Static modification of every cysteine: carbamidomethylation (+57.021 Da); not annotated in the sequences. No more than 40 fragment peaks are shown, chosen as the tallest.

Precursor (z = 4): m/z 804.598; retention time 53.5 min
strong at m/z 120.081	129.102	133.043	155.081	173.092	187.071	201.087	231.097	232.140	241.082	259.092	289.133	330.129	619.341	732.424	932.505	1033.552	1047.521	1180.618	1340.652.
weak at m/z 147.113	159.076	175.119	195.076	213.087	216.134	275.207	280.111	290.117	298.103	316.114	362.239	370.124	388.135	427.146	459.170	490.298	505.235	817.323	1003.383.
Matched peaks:
147.113	y_1
275.207	y_2
362.239	y_3
490.298	y_4
619.341	y_5
732.424	y_6
932.505	y_8
1033.552	y_9
1180.618	y_10
1340.652	y_11
201.087	b_2
330.129	b_3
459.170	b_4
129.102	y_1-18
173.092	a_2
159.076	EG-28 internal
187.071	EG internal
213.087	TE-18 internal
216.134	SK internal
231.097	TE internal
241.082	EE-18 internal
259.092	EE internal
298.103	EEG-18 internal
316.114	EEG internal
370.124	EEE-18 internal
388.135	EEE internal
120.081	immonium F
133.043	immonium C(cam)
Proposed peptide: AEEEEGEGEGEEKEEDVCFTEALEQSKK
How sure: highly likely
Theoretical neutral mass: 3214.3620 Da
Protein match: Supervillin (SVIL, O95425)
Position in protein: 427-454
Organism: Homo sapiens
Measured neutral mass: 3214.363 Da

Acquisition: The origin of the sample is Homo sapiens. Experimental condition: clinical group: histologically normal; time: adult; material: rectum; extract: basic reversed-phase peptide fractionation; method: basic reversed-phase fractionation, LTQ Orbitrap Elite; fraction: 16. Proteins were digested with trypsin. The experiment used HCD for fragmentation.